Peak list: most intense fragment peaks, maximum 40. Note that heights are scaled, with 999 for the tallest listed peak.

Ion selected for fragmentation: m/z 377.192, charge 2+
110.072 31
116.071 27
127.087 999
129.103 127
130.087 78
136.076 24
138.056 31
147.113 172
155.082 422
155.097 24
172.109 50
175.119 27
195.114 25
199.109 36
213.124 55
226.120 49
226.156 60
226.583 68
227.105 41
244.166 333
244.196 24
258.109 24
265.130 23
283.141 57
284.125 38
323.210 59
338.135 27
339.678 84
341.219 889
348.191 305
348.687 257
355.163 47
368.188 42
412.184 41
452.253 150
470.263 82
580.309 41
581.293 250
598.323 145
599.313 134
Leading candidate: GPQEPPK via the M+1 peak
Certainty: strong, 90%
Alternatives: none in contention
Modifications: none
Backbone bonds with an ion: 6 of 6
Measured neutral mass: 752.369 Da (M+1 peak)
Residues the ladder does not order: none
Annotation:
127.087: a2
129.103: y1-H2O
130.087: y1-NH3
147.113: y1
155.082: b2
195.114: PP internal
199.109: EP-CO internal
226.120: PQ internal
226.156: y2-H2O
227.105: EP internal
244.166: y2
258.109: QE internal
265.130: b3-H2O
283.141: b3
323.210: y3-H2O
339.678: y6-NH3^2+
341.219: y3
348.191: y6^2+
355.163: PQE internal
368.188: parent-NH3^2+
412.184: b4
452.253: y4-H2O
470.263: y4
580.309: y5-H2O
581.293: y5-NH3
598.323: y5

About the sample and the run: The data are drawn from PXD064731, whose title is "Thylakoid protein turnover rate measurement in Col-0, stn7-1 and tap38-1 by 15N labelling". Sample organism: Arabidopsis thaliana. Protein cleavage by trypsin. Acquisition: HCD on Orbitrap Exploris 240.